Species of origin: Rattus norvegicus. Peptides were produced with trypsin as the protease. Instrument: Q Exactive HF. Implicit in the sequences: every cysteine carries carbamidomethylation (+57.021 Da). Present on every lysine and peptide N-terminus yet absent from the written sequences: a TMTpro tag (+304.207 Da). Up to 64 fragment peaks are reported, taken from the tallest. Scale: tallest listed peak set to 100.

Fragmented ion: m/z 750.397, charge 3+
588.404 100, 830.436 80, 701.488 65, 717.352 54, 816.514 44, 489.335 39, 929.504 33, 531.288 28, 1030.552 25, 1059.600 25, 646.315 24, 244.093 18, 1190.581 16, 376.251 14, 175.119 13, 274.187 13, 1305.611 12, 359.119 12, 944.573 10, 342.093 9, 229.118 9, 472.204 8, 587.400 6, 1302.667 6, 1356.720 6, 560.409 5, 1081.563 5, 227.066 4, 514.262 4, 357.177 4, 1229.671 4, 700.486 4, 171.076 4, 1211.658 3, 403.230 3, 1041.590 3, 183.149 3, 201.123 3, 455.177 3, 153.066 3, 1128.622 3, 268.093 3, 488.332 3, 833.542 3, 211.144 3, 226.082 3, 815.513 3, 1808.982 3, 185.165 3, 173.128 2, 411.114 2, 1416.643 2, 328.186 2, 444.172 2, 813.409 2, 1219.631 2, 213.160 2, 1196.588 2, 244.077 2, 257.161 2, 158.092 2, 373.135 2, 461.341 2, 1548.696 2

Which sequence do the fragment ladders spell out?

The precursor has m/z 750.397 and charge 3+, which gives a neutral mass of 2248.169 Da.

The y ions, taken from the C-terminus, build up from water plus a proton (19.018):
y1 175.119: +156.101 = R
y2 274.187: +99.068 = V
y3 403.230: +129.043 = E
y4 531.288: +128.058 = Q
y5 646.315: +115.027 = D
y6 717.352: +71.037 = A
y7 830.436: +113.084 = L/I
y8 929.504: +99.068 = V
y9 1030.552: +101.048 = T
y10 1190.581: +160.029 = C(+57.02)
y11 1305.611: +115.030 = D
y13 1548.696: +243.085 = possibly D + Q, or E + N, or G + W (order not shown)
Delta mass, final y ion to intact peptide (MH+): 700.48 = a gap of unknown composition

b ladder (N-terminus first), start = proton (1.007):
b1 376.251: +375.244 = A with the terminal +304.21
b2 489.335: +113.084 = L/I
b3 588.404: +99.069 = V
b4 701.488: +113.084 = L/I
b5 816.514: +115.026 = D
b6 944.573: +128.059 = Q
b7 1059.600: +115.027 = D
b8 1219.631: +160.031 = C(+57.02)

Match = ALVLDQDCTVLADQEVR, mass (calc.) = 2248.169 Da. These steps cannot tell L from I.

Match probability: 0.99
Identified fragments: y1-NH3 = 158.092, internal TV-CO = 173.128, y1 = 175.119, internal LV-CO = 185.165, internal TV = 201.123, internal LV = 213.160, internal LD = 229.118, internal DQ = 244.093, y2-NH3 = 257.161, y2 = 274.187, internal VLD = 328.186, internal LDQ = 357.177, internal DQD = 359.119, internal DQE = 373.135, b1 = 376.251, y3 = 403.230, internal ADQE = 444.172, a2 = 461.341, internal LDQD = 472.204, b2 = 489.335, y4-NH3 = 514.262, y4 = 531.288, a3 = 560.409, b3 = 588.404, y5 = 646.315, b4 = 701.488, y6 = 717.352, y7-NH3 = 813.409, b5 = 816.514, y7 = 830.436, y8 = 929.504, b6 = 944.573, y9 = 1030.552, b7-H2O = 1041.590, b7 = 1059.600, y10 = 1190.581, b8 = 1219.631, b9-H2O = 1302.667, y11 = 1305.611, y12-NH3 = 1416.643, y13 = 1548.696